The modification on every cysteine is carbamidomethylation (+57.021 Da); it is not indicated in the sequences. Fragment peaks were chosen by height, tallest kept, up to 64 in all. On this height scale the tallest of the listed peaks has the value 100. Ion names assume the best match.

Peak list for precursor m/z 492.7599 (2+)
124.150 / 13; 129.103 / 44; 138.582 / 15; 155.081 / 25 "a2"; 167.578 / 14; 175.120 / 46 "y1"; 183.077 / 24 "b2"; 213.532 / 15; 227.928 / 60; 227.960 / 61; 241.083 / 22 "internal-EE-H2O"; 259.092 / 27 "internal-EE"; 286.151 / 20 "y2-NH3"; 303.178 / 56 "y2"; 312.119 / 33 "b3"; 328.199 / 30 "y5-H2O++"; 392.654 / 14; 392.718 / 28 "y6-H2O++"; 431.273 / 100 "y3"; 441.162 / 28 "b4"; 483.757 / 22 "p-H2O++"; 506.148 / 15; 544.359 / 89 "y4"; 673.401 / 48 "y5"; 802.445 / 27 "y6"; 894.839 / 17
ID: (pyro)-QAEELKQR [99%]
Modified residues: cyclisation to pyroglutamate on the N-terminus | Theoretical neutral mass: 983.5036 Da | Intensity explained: 70% | Bonds covered: 6 of 7 | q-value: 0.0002

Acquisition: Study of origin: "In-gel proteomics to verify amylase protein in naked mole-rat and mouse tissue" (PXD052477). Organisms in this study: Mus musculus and Heterocephalus glaber. The sample: extract: in-gel tryptic digest. Proteins were subjected to digestion with trypsin. Fragmentation by HCD; spectra measured on Orbitrap Exploris 480.